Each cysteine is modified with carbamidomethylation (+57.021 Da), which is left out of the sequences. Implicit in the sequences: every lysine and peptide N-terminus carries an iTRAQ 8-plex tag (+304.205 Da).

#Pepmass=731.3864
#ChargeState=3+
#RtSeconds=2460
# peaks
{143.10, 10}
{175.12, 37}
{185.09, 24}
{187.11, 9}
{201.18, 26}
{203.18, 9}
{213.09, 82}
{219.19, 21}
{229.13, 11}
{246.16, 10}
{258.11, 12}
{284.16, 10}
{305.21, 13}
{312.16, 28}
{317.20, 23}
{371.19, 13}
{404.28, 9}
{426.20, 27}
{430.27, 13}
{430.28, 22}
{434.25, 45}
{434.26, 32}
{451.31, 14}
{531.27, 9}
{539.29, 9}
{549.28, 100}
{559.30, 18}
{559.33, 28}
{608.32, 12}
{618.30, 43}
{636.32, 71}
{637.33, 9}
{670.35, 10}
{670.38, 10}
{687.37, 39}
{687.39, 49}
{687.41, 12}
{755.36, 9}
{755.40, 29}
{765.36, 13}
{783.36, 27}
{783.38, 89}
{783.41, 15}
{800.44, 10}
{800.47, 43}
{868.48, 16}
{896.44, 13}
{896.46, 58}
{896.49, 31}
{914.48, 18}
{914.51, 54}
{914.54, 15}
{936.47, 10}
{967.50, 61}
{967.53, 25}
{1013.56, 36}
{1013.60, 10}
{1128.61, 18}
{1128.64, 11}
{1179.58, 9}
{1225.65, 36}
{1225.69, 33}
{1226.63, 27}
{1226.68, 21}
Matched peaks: 175.12 is y(1) +R, 246.16 is y(2) +A, 317.20 is y(3) +A, 430.28 is y(4) +L, 559.33 is y(5) +E, 687.39 is y(6) +Q, 800.47 is y(7) +L, 914.51 is y(8) +N, 1013.56 is y(9) +V, 1128.61 is y(10) +D, 1225.65 is y(11) +P, 549.28 is b(2) +EN[Deamidated], 636.32 is b(3) +S, 783.38 is b(4) +F, 896.46 is b(5) +L, 967.50 is b(6) +A, 1179.58 is b(8) +PD, 229.13 is y(2)-NH3, 670.35 is y(6)-NH3, 896.49 is y(8)-H2O, 531.27 is b(2)-H2O, 618.30 is b(3)-H2O, 765.36 is b(4)-H2O, 608.32 is a(3), 755.40 is a(4), 868.48 is a(5), 185.09 is int. PD-CO, 213.09 is int. PD, 258.11 is int. QE, 312.16 is int. PDV, 371.19 is int. LQE, 426.20 is int. PDVN, 539.29 is int. PDVNL
Proposed peptides:
1. EN[Deamidated]SFLAPDVNLQELAAR, 99%
Modified residues: deamidation on N2
Chemical formula: C89[13C]7H154N25[15N]O32
Matched intensity: 67%
Observed mass: 2191.137 Da
Residues whose order the peaks leave open: E1-N2

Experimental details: The material is from Arachis hypogaea. Conditions of this sample: run type: fraction series; material: shell; extract: high-pH reversed-phase peptide fraction; itraq channels: mixed treatment conditions. For digestion, trypsin was used. Spectrometer: TripleTOF 5600.